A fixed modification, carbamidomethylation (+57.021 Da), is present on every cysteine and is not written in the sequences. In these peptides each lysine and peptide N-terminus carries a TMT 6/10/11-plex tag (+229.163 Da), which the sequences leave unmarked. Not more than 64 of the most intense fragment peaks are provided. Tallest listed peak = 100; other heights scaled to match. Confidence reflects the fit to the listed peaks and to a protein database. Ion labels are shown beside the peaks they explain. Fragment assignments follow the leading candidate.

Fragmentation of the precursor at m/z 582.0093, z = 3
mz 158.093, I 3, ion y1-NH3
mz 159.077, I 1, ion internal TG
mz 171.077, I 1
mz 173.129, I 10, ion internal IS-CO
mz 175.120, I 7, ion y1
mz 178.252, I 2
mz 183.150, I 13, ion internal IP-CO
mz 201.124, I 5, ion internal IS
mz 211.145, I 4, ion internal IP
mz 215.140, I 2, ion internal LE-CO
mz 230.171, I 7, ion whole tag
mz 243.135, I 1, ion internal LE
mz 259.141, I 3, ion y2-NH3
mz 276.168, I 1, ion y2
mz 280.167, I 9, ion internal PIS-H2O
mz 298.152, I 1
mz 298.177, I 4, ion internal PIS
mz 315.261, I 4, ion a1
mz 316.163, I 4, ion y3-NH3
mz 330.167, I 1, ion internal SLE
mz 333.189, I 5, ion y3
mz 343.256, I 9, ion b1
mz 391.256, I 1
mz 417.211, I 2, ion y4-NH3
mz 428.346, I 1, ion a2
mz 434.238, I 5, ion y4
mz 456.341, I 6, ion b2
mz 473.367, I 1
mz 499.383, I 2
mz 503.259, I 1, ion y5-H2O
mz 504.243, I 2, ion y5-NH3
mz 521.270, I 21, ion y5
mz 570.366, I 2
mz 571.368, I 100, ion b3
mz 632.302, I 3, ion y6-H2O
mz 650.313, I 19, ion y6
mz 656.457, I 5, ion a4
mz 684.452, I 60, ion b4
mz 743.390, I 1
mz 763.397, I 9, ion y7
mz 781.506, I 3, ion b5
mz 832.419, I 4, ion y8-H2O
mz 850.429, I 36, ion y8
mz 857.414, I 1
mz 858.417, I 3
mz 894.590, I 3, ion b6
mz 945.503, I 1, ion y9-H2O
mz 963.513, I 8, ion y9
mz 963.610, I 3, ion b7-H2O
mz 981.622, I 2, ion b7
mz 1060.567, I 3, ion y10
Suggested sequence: LIDIPISLESTGTR (near certain)
Modifications: only the fixed ones | Elemental formula: C74[13C]4H135N18[15N]O25 | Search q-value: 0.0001 | Protein match: ATPase AAA-type core domain-containing protein (Dhaf_4680, B8FXS6) | Residues: 309-322 | Residues the ladder does not order: none

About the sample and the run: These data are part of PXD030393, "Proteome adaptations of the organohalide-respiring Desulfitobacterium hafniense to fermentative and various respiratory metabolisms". Source organism: Desulfitobacterium hafniense DCB-2. Sample details: strain: DCB-2; material: cells; extract: OFF-Gel peptide fraction; fraction: 01. Peptides were produced with trypsin as the protease. Fragmentation by HCD; spectra measured on Orbitrap Fusion Lumos.